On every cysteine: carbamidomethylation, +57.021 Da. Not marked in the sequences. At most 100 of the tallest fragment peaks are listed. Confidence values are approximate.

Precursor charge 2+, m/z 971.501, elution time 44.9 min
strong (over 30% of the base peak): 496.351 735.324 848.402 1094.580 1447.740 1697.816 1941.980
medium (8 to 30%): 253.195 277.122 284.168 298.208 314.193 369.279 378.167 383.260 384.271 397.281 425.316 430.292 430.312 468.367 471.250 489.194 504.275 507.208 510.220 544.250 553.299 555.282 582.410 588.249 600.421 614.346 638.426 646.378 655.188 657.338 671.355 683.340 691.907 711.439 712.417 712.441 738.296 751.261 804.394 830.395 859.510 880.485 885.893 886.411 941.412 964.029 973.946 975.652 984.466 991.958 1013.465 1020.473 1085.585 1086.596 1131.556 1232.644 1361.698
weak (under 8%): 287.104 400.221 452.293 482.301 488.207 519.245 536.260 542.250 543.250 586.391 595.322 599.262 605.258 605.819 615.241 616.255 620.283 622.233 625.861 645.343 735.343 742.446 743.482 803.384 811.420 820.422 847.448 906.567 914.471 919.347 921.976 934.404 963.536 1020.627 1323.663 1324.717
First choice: TFEELDIPEVLLSGDHK, confident, 99%
Calculated mass: 1940.9731 Da
Backbone bonds with an ion: 8 of 16
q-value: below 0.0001
Source protein: tRNA (guanine-N(1)-)-methyltransferase (trmD, Q9ABM9)
Position in protein: 186-202
Protein's organism: Caulobacter vibrioides
Precursor neutral mass: 1940.987 Da
Annotation:
  284.17 y2+
  378.17 b3+
  489.19 b4-H2O+
  507.21 b4+
  543.25 y5+
  595.32 y11-H2O++
  620.28 b5+
  735.32 b6+
  830.40 b7-H2O+
  847.45 y15++
  848.40 b7+
  1094.58 y10+
  1941.98 p+
Looks chimeric with: IAIVVSQFNPEVTDGLLK (2+), giving b4+ 397.28, b5+ 496.35, y6+ 646.38, b7+ 711.44, y10+ 1085.59, y11+ 1232.64, y13+ 1447.74

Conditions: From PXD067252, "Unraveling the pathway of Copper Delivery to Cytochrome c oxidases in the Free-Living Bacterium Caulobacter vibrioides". The origin of the sample is Caulobacter vibrioides NA1000. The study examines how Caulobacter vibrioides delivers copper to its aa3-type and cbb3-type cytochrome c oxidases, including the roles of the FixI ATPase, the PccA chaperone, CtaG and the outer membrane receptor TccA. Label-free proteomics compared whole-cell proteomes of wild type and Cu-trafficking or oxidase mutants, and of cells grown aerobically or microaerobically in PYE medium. The protease here was trypsin. Instrument | timsTOF Pro.